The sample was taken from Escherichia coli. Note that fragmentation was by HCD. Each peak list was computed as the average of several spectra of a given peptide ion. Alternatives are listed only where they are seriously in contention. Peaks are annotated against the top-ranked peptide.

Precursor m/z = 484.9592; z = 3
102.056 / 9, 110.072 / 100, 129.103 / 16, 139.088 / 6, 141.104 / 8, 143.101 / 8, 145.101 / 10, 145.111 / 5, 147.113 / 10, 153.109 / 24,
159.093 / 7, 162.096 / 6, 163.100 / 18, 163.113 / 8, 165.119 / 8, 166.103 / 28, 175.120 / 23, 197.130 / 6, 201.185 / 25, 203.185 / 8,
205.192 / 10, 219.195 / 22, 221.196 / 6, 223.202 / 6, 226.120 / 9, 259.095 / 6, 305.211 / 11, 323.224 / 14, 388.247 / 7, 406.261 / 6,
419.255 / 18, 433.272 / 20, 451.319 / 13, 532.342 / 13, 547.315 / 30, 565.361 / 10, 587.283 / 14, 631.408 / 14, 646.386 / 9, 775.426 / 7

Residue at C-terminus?
K, that is, lysine.

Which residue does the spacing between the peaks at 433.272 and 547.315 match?
A residue mass of 114.043, that of asparagine (N), matches the observed gap of 114.043.

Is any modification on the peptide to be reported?
Yep: an iTRAQ 8-plex tag on the N-terminus and an iTRAQ 8-plex tag on K7.

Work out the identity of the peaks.
451.319 [y(1) +K(+304.21)] | 565.361 [y(2) +N] | 433.272 [b(1) +(+304.21)-Q] | 547.315 [b(2) +N] | 646.386 [b(3) +V] | 775.426 [b(4) +E] | 102.056 [immonium E] | 305.211 [whole tag]

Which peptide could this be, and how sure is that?
- (+304.21)-QNVELNK(+304.21) | 99%

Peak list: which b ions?
b1, b2, b3 and b4.

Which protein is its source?
Ribosomal RNA large subunit methyltransferase I (rlmI, P75876), residues 261 to 267.